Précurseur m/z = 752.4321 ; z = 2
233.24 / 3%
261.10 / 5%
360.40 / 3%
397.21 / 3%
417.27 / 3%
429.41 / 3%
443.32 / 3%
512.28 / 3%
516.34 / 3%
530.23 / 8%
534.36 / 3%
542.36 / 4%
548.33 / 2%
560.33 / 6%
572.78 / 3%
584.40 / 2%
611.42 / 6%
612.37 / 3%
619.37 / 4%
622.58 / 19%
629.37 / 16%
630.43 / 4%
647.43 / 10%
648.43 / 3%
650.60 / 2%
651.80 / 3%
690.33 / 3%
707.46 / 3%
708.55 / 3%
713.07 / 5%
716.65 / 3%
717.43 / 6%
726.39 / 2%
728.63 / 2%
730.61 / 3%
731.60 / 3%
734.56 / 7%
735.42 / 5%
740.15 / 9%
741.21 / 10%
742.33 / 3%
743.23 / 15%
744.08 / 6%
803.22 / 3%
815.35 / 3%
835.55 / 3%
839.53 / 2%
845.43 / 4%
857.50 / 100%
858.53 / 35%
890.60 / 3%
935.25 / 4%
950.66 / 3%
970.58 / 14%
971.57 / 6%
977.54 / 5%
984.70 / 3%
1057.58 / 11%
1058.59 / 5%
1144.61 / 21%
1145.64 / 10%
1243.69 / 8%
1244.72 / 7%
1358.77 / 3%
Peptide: FLVSSLPSLYHIK, confident
PTMs: none; Elemental formula: C73H114N16O18; Monoisotopic mass: 1502.8497 Da; Precursor mass error: -0.0 ppm; Share of listed intensity explained: 68%; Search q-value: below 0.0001; Neutral mass: 1502.850 Da
Peak annotations:
a2 233.24
b2 261.10
y3 397.21
b5-H2O 516.34
b5 534.36
y4-H2O 542.36
y4 560.33
y10^2 572.78
a6 619.37
y11^2 622.58
b6-H2O 629.37
b6-H2O M+1 630.43
b6 647.43
b6 M+1 648.43
b7-H2O 726.39
prec-H2O^2 743.23
y7-H2O 839.53
y7 857.50
y7 M+1 858.53
y8 970.58
y8 M+1 971.57
y9 1057.58
y9 M+1 1058.59
y10 1144.61
y10 M+1 1145.64
y11 1243.69

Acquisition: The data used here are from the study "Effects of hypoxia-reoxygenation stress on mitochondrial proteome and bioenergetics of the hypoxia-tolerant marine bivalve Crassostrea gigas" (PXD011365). This one is from Magallana gigas. Experimental condition: material: gill mitochondria; extract: phosphoprotein-enriched mitochondrial proteins. The sample was digested using trypsin. Fragment tolerance: 0.5 m/z.